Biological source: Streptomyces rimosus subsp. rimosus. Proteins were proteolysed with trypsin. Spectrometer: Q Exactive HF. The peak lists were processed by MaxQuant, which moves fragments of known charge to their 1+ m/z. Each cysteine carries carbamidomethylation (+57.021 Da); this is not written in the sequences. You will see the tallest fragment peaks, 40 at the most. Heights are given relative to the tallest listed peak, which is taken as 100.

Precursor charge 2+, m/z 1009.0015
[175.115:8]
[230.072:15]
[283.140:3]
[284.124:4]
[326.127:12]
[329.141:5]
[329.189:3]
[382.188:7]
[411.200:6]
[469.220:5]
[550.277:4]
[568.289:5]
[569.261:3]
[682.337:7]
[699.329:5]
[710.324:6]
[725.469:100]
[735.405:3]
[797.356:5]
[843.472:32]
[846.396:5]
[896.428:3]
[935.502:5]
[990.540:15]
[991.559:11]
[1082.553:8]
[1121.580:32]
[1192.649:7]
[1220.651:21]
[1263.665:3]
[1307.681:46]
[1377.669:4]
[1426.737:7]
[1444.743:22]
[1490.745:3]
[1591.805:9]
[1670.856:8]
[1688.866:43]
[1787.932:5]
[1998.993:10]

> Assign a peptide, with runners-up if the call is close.
DNVPFHSVMFPATQLGTR (0.99)

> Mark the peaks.
* 843.472 = y8
* 990.540 = y9
* 1121.580 = y10
* 1220.651 = y11
* 1307.681 = y12
* 1444.743 = y13
* 1591.805 = y14
* 1688.866 = y15
* 1787.932 = y16
* 710.324 = b6
* 797.356 = b7
* 896.428 = b8
* 1426.737 = y13-H2O
* 1670.856 = y15-H2O
* 682.337 = a6
* 382.188 = internal PFH
* 469.220 = internal PFHS
* 568.289 = internal PFHSV
* 699.329 = internal PFHSVM